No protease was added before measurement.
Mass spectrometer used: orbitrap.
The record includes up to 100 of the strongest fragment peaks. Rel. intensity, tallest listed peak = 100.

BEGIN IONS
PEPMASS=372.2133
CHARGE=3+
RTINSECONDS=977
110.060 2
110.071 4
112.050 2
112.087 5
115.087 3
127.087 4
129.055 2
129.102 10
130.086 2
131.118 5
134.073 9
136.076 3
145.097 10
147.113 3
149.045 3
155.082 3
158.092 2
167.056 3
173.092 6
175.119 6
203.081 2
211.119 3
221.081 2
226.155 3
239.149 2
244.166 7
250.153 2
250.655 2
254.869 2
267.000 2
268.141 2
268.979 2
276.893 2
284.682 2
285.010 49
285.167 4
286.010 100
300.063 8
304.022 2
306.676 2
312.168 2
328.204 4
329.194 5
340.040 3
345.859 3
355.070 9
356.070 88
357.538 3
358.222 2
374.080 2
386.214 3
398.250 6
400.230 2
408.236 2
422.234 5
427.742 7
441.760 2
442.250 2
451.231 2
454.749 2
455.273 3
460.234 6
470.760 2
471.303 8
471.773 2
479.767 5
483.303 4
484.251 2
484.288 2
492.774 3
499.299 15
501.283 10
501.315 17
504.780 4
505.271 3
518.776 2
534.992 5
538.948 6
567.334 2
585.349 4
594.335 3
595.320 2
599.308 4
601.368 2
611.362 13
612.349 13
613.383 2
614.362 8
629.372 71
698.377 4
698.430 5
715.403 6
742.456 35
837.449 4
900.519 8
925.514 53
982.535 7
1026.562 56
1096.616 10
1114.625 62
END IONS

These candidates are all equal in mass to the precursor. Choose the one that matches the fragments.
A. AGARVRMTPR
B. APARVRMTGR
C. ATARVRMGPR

ATARVRMGPR, listed as C. b and y ions matched in the spectrum: 5 for A, 3 for B and 12 for C.

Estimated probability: 99%
Matched peaks: 112.087 [R-17 immonium], 145.097 [a(2)], 155.082 [b(2)-18], 158.092 [y(1)-17], 173.092 [b(2)], 175.119 [y(1)], 250.153 [b(5)^2], 312.168 [y(3)-17], 328.204 [b(6)^2], 329.194 [y(3)], 400.230 [b(4)], 422.234 [b(8)^2], 427.742 [y(7)-17^2], 460.234 [y(4)], 470.760 [b(9)^2], 471.303 [a(5)], 471.773 [y(8)^2], 499.299 [b(5)], 599.308 [y(5)-17], 698.377 [y(6)-17], 715.403 [y(6)], 925.514 [y(8)-17], 1026.562 [y(9)-17], 1114.625 [p]